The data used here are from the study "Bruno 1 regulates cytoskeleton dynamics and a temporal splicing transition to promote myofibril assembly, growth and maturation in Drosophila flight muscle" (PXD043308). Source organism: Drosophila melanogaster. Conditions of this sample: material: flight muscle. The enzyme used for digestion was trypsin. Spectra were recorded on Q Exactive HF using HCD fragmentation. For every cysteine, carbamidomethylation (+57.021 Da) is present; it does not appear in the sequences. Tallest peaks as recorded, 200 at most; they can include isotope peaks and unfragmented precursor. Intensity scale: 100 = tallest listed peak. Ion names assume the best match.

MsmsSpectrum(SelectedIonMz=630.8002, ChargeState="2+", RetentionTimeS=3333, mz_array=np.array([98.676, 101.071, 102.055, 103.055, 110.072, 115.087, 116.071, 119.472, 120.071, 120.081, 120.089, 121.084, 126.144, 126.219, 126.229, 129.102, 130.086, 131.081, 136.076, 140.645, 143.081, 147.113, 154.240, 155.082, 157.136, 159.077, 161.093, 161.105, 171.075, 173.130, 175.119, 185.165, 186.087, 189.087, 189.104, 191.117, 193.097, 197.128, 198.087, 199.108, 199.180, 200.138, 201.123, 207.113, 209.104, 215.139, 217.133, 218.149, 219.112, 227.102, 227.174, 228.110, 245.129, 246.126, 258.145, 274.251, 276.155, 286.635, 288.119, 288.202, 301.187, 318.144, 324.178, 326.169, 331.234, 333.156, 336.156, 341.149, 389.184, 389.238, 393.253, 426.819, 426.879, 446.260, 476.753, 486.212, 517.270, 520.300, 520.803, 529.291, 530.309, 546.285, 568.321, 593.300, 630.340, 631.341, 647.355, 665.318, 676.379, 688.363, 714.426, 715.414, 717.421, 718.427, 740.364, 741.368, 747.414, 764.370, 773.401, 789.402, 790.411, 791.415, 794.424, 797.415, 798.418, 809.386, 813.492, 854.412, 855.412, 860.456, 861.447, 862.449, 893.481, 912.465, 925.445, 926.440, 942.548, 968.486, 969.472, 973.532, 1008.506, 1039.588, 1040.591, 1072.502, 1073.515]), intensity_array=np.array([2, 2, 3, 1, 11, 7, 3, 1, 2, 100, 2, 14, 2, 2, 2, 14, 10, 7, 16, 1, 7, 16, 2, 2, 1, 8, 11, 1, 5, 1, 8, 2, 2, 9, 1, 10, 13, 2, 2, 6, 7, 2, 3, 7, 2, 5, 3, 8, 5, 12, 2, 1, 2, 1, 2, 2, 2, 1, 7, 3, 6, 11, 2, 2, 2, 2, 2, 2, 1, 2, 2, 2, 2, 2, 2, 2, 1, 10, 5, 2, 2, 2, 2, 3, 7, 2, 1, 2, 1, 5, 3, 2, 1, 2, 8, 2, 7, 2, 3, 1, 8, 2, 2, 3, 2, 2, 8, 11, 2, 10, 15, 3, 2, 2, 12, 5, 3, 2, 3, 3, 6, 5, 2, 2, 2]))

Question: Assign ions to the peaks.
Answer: 147.113 is y1; 218.149 is y2; 331.234 is y3; 446.260 is y4; 593.300 is y5; 740.364 is y6; 854.412 is y7; 925.445 is y8; 189.087 is b2; 336.156 is b3; 129.102 is y1-H2O; 130.086 is y1-NH3; 200.138 is y2-H2O; 201.123 is y2-NH3; 790.411 is y7-CH4SO; 861.447 is y8-CH4SO; 171.075 is b2-H2O; 318.144 is b3-H2O; 389.184 is b4-H2O; 161.093 is a2; 333.156 is internal FAN; 120.081 is imm(F); 121.084 is imm(F) isotope; 741.368 is y6 isotope; 791.415 is y7-CH4SO isotope; 855.412 is y7 isotope; 862.449 is y8-CH4SO isotope; 926.440 is y8 isotope

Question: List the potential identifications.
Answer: TSFANFM[Oxidation]DIAK
P(correct): 99%

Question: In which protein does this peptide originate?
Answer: Eukaryotic translation initiation factor 2 subunit 2 (eIF2beta, P41375), residues 196 to 206.

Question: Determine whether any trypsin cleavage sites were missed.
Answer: No missed cleavages.

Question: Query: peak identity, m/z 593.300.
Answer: The ion observed at m/z 593.300 is y5. It represents the last 5 residues (MDIAK), charge 1+.